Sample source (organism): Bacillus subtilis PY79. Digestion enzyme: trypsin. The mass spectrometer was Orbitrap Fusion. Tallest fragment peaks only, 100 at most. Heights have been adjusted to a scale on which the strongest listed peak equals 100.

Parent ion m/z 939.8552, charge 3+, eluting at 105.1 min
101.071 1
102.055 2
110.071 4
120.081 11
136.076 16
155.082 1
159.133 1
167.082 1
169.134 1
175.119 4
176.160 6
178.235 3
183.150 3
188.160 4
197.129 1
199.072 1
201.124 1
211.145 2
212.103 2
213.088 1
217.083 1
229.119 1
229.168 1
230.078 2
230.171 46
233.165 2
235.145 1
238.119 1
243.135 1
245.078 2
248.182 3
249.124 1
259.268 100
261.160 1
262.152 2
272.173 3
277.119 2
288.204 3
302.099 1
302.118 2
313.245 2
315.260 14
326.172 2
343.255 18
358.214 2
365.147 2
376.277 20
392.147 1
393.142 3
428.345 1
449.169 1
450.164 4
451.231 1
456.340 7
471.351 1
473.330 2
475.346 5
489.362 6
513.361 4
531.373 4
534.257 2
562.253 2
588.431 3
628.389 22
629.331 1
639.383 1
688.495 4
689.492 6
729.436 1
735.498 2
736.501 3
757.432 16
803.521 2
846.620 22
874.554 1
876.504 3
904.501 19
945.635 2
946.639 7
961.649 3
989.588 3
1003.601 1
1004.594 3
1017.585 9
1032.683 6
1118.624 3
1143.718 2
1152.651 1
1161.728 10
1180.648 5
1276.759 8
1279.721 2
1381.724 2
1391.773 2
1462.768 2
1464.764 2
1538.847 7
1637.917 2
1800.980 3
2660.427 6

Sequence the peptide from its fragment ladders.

Precursor: m/z 939.8552; charge: 3+; neutral mass: 2816.544 Da.

y series, reading in from the C-terminus, initial value water plus a proton (19.018):
y1 376.277: +357.259 = K(+229.16)
y2 489.362: +113.085 = L/I
y3 846.620: +357.258 = K(+229.16)
y4 961.649: +115.029 = D
y5 1032.683: +71.034 = A
y6 1161.728: +129.045 = E
y7 1276.759: +115.031 = D
y8 1391.773: +115.014 = D
y9 1538.847: +147.074 = F
y10 1637.917: +99.070 = V
y11 1800.980: +163.063 = Y
The gap from the last y ion to the whole peptide (MH+) is 1016.57, which corresponds to a gap, not read here

The b ions, taken from the N-terminus, build up from a proton (1.007):
b1 343.255: +342.248 = L/I with the terminal +229.16
b2 456.340: +113.085 = L/I
b3 513.361: +57.021 = G
b4 628.389: +115.028 = a gap consistent with D
b5 757.432: +129.043 = E
b6 904.501: +147.069 = F
b7 1017.585: +113.084 = L/I
b8 1180.648: +163.063 = Y
b9 1279.721: +99.073 = V

That gives (+229.16)-LLG{115.028}EFLYVFDDEADK(+229.16)LK(+229.16); these steps do not settle the rest. Mass does not tell L from I, so L stands for either.

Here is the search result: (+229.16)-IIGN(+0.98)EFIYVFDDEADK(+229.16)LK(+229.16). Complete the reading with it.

Gap 115.028 -> N(+0.98) (115.027)
Its calculated mass is 2816.546 Da, and the precursor gives 2816.544.

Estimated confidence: high
Fragment annotation: 376.277 y1; 489.362 y2; 846.620 y3; 961.649 y4; 1032.683 y5; 1161.728 y6; 1276.759 y7; 1391.773 y8; 1538.847 y9; 1637.917 y10; 1800.980 y11; 343.255 b1; 456.340 b2; 513.361 b3; 628.389 b4; 757.432 b5; 904.501 b6; 1017.585 b7; 1180.648 b8; 1279.721 b9; 471.351 y2-H2O; 1143.718 y6-H2O; 315.260 a1; 428.345 a2; 729.436 a5; 876.504 a6; 989.588 a7; 1152.651 a8; 217.083 N(+0.98)E-CO internal; 233.165 FI-CO internal; 245.078 N(+0.98)E internal; 249.124 EF-CO internal; 261.160 FI internal; 277.119 EF internal; 302.099 GN(+0.98)E internal; 392.147 N(+0.98)EF internal; 449.169 GN(+0.98)EF internal; 102.055 E immonium; 120.081 F immonium; 136.076 Y immonium; 230.171 whole tag